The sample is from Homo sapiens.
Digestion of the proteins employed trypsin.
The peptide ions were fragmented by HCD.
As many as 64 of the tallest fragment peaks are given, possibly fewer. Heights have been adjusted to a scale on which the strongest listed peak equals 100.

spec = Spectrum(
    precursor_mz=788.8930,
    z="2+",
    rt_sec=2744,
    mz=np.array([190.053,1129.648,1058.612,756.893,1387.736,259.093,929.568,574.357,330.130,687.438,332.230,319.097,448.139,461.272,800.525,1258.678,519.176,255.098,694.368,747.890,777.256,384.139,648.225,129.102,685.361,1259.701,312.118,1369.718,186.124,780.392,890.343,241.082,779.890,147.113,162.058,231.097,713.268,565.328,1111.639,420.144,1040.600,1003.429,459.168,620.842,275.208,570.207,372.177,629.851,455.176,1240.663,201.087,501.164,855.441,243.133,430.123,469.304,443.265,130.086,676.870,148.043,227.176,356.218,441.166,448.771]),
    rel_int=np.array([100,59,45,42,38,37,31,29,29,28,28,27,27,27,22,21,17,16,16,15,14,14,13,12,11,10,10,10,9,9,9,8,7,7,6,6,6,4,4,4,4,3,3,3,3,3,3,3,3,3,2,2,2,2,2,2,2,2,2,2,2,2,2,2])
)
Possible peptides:
#1 [+42.0106]-M[+15.9949]EEAEELLLEGKK, near certain
Theoretical neutral mass: 1575.7702 Da | Mass error: +0.8 ppm | Intensity explained: 93% | Backbone bonds with an ion: 12 of 12 | From protein: Zinc finger protein 408 (ZNF408, Q9H9D4) | Neutral mass: 1575.771 Da | Order not fixed by the main ion series: none
Assignments: 129.102 = y1-H2O, 130.086 = y1-NH3, 147.113 = y1, 162.058 = a1, 186.124 = int GK, 190.053 = b1, 201.087 = int EA, 227.176 = int LL, 231.097 = int EE-CO, 241.082 = int EE-H2O, 243.133 = int EL, 255.098 = b2-CH4SO, 259.093 = int EE, 275.208 = y2, 312.118 = int EEA-H2O, 319.097 = b2, 330.130 = int EEA, 332.230 = y3, 356.218 = int ELL, 372.177 = int EEL, 384.139 = b3-CH4SO, 420.144 = a3, 430.123 = b3-H2O, 443.265 = y4-H2O, 448.139 = b3, 455.176 = b4-CH4SO, 461.272 = y4, 469.304 = int ELLL, 501.164 = b4-H2O, 519.176 = b4, 565.328 = y10++, 574.357 = y5, 620.842 = y11-H2O++, 629.851 = y11++, 648.225 = b5, 685.361 = y12-H2O++, 687.438 = y6, 694.368 = y12++, 713.268 = b6-CH4SO, 756.893 = precursor-CH4SO++, 777.256 = b6, 779.890 = precursor-H2O++, 780.392 = precursor-H2O++ isotope, 800.525 = y7, 890.343 = b7, 929.568 = y8, 1003.429 = b8, 1040.600 = y9-H2O, 1058.612 = y9, 1111.639 = y10-H2O, 1129.648 = y10, 1369.718 = y12-H2O, 1387.736 = y12